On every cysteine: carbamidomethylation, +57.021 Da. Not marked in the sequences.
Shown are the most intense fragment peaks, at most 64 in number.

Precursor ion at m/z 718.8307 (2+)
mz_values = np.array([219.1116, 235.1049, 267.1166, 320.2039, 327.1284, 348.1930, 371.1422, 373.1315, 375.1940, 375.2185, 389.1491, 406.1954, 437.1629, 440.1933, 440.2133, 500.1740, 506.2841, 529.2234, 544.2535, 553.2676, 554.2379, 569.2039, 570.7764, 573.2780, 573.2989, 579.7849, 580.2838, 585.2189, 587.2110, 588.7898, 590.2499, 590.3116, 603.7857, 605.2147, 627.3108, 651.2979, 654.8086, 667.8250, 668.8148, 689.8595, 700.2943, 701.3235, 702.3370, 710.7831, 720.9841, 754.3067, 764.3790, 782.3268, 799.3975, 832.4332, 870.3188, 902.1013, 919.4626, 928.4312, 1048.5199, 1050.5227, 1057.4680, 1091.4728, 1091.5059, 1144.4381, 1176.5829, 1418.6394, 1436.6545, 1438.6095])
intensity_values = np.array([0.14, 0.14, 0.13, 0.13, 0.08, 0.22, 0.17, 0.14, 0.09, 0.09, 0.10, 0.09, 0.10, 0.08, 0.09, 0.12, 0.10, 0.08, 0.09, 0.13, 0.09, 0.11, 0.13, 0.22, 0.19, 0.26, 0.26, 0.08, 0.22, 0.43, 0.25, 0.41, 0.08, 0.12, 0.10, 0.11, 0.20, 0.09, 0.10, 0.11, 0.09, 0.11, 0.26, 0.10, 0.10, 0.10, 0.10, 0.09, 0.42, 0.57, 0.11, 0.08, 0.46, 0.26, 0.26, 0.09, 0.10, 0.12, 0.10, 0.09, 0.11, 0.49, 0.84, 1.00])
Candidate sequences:
1. EMQESIETNLDK 0.99
Chemical formula: C58H97N15O25S | Calculated mass: 1435.6501 Da | Mass error: -2.2 ppm | From protein: Ubiquinone biosynthesis O-methyltransferase, mitochondrial (COQ3, P27680) | Protein positions: 109-120 | Residues the ladder does not order: E1-M2, I6-E7, T8-N9, L10-K12
Peak identities: y3 = 375.2185 | y5 = 590.3116 | y7 = 832.4332 | y8 = 919.4626 | y9 = 1048.5199 | y10 = 1176.5829 | y10^2+ = 588.7898 | b3 = 389.1491 | b5 = 605.2147 | y5-17 = 573.2780 | y6-17 = 702.3370 | y10-18^2+ = 579.7849 | y10-17^2+ = 580.2838 | b3-18 = 371.1422 | b4-18 = 500.1740 | b5-18 = 587.2110 | b6-18 = 700.2943 | precursor = 1436.6545

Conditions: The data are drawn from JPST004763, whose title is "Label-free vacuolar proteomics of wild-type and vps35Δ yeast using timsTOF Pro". The sample was prepared from Saccharomyces cerevisiae. Sample details: strain: BY4741; material: isolated vacuoles; genotype: vps35 deletion; time: stationary phase. Protein digestion was performed with trypsin. Mass spectrometer: timsTOF Pro.